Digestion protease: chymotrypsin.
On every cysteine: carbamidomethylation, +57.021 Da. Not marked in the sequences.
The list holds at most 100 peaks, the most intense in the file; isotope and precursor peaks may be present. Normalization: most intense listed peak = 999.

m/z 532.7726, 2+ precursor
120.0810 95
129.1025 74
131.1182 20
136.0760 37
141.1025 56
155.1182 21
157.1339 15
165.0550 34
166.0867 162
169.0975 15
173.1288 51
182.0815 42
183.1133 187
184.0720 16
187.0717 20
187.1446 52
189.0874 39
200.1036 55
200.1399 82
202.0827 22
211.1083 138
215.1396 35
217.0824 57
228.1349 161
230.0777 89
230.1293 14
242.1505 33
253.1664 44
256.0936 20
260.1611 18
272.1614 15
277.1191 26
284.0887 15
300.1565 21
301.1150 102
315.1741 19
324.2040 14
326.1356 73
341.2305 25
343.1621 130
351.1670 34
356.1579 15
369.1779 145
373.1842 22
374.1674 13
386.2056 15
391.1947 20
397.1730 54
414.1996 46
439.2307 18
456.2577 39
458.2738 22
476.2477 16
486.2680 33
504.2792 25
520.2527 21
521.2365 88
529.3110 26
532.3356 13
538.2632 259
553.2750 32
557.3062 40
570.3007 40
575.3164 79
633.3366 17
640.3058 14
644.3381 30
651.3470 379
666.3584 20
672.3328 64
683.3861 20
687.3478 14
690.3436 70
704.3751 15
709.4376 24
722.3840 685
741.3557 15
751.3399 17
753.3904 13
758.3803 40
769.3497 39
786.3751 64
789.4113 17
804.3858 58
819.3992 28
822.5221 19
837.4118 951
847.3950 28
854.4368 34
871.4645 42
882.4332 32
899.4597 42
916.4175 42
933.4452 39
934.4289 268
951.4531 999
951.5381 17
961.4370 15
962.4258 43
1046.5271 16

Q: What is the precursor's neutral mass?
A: The neutral mass is 1063.531 Da, from (m/z − 1.00728) × 2.

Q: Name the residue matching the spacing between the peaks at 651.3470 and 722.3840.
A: The residue mass of alanine (A) is 71.0371, which matches the gap of 71.0370.

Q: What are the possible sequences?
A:
1. INDAIRSEF: confident, 99%

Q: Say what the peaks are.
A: 120.0810 imm(F), 166.0867 y1, 187.0717 int. DA, 189.0874 int. SE-CO, 200.1399 a2, 202.0827 int. ND-CO, 211.1083 b2-NH3, 217.0824 int. SE, 228.1349 b2, 230.0777 int. ND, 277.1191 y2-H2O, 300.1565 int. DAI, 301.1150 int. NDA, 326.1356 b3-NH3, 341.2305 int. AIR, 343.1621 b3, 373.1842 int. RSE, 386.2056 a4, 397.1730 b4-NH3, 414.1996 b4, 456.2577 int. DAIR, 486.2680 int. IRSE, 520.2527 y4-H2O, 521.2365 y4-NH3, 538.2632 y4, 633.3366 y5-H2O, 651.3470 y5, 666.3584 b6-NH3, 683.3861 b6, 704.3751 y6-H2O, 722.3840 y6, 753.3904 b7-NH3, 819.3992 y7-H2O, 837.4118 y7, 871.4645 a8, 882.4332 b8-NH3, 899.4597 b8, 933.4452 y8-H2O, 934.4289 y8-NH3, 951.4531 y8

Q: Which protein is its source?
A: Spliceosome-associated protein CWC15 homolog (cwc-15, O45766), residues 212 to 220.